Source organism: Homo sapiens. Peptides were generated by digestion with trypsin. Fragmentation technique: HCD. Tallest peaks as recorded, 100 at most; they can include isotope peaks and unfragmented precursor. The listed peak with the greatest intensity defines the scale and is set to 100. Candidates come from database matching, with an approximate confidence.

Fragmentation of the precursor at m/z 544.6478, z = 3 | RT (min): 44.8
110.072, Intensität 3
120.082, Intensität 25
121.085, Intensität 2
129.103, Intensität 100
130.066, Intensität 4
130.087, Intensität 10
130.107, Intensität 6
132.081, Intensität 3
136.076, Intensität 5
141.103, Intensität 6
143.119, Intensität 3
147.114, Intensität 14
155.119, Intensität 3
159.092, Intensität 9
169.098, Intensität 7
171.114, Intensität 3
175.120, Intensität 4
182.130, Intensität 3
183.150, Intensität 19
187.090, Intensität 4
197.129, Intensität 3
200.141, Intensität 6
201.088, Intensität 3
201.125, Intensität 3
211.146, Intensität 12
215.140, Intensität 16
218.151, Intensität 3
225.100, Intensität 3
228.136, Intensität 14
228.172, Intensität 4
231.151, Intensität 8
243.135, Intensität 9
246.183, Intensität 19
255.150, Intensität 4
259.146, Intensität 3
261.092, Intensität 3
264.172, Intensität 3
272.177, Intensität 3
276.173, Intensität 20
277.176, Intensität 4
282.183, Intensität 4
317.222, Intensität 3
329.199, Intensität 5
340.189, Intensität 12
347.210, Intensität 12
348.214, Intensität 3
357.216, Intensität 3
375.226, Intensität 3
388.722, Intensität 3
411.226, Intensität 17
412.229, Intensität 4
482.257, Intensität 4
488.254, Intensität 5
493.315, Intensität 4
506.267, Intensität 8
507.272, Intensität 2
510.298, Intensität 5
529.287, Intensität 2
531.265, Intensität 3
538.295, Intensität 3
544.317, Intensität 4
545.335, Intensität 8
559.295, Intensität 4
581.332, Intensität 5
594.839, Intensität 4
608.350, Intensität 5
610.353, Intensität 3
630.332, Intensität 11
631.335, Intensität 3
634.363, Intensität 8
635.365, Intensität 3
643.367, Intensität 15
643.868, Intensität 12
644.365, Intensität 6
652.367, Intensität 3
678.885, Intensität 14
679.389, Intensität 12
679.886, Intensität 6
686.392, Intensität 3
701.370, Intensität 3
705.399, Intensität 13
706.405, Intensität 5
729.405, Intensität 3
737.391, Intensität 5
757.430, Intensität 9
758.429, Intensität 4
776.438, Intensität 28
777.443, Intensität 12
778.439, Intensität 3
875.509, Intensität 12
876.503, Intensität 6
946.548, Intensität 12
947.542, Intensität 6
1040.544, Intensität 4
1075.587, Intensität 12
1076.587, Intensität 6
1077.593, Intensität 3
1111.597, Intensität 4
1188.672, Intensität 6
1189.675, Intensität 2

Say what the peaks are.
y1-H2O (129.10); y7 (776.44); imm. F (120.08); b2 (276.17); internal-PL-CO (183.15); y2 (246.18); internal-APLE (411.23); internal-LE-CO (215.14); y12²⁺ (643.37); y13²⁺ (678.89); y1 (147.11); y6 (705.40); y7 iso1 (777.44); y10 (1075.59); y12²⁺ iso1 (643.87); internal-PLE (340.19); internal-PL (211.15); y8 (875.51); y13²⁺ iso1 (679.39); b3 (347.21); y9 (946.55); y1-NH3 (130.09); internal-LE (243.14); b7 (757.43); y5 (634.36); y4 (506.27); internal-AP (169.10); y1-H2O iso1 (130.11); y11 (1188.67); y13²⁺ iso2 (679.89); y10 iso1 (1076.59); y12²⁺ iso2 (644.37); internal-AP-CO (141.10); internal-KA (200.14); internal-PLEAVA (581.33); y4-H2O (488.25); internal-PLEAV (510.30); b3-H2O (329.20); y6 iso1 (706.41); b7 iso1 (758.43); y2-H2O (228.17); y11²⁺ (594.84); internal-APLE iso1 (412.23); internal-APL (282.18); b2 iso1 (277.18); b2-NH3 (259.15); y3-H2O (357.22); internal-ME (261.09); internal-AV-CO (143.12); y5 iso1 (635.37); y3 (375.23); y10²⁺ (538.30); internal-AV (171.11); y7²⁺ (388.72); b6 (686.39); y10 iso2 (1077.59); internal-EA (201.09); b3 iso1 (348.21); imm. F iso1 (121.09); y4 iso1 (507.27); y11 iso1 (1189.68); y10-H2O²⁺ (529.29)

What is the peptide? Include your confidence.
1. FKAPLEAVAAKMEVK: very high

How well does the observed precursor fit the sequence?
A theoretical m/z of 544.6445 puts the error at +6.1 ppm.

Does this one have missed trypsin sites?
2 altogether: after K2 and K11.

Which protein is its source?
Secretoglobin family 1D member 1 (SCGB1D1, O95968), residues 49 to 63.